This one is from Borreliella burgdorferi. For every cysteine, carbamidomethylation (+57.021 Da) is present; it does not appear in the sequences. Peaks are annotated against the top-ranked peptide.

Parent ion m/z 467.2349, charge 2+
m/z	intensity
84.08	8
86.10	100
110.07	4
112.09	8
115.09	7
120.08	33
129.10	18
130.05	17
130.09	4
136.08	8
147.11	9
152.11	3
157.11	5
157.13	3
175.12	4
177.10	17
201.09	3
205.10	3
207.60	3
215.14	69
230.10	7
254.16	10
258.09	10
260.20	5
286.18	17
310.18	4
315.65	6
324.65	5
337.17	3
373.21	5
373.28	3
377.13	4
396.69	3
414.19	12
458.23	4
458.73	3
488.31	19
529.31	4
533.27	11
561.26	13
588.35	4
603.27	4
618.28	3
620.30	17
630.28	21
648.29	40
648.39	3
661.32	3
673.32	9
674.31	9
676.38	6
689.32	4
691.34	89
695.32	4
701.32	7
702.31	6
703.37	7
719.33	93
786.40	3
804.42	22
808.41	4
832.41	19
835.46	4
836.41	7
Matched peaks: nothing assigned
Matches: unidentified
Neutral mass: 932.455 Da